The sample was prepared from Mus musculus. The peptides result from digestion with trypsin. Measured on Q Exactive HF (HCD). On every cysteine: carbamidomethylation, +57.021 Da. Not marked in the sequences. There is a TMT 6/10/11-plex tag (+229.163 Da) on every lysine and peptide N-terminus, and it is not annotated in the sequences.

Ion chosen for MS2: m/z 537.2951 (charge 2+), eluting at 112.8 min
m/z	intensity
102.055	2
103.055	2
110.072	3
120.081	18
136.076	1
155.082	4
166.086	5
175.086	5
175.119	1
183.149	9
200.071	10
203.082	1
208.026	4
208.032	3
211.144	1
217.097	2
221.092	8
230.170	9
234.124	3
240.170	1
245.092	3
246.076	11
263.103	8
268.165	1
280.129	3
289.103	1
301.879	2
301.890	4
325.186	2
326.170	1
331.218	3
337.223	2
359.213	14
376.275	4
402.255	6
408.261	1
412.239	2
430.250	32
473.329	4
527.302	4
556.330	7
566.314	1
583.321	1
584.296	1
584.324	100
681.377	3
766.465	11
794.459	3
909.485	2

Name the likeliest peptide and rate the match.
EAPGPINF
Posterior probability: 99%
Runners-up: none found

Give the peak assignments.
102.055 imm(E), 120.081 imm(F), 155.082 internal-PG, 166.086 y1, 183.149 internal-PI-CO, 211.144 internal-PI, 230.170 whole tag, 263.103 y2-NH3, 268.165 internal-GPI, 280.129 y2, 325.186 internal-PIN, 331.218 a1, 359.213 b1, 402.255 a2, 412.239 b2-H2O, 430.250 b2, 527.302 b3, 556.330 a4, 566.314 b4-H2O, 584.324 b4, 681.377 b5, 766.465 a6, 794.459 b6

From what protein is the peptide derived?
Myosin regulatory light chain 2, ventricular/cardiac muscle isoform (Myl2, P51667), residues 72 to 79 (shared; other genes: 7).

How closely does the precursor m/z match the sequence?
Computed m/z 537.2951, giving 0.0 ppm error.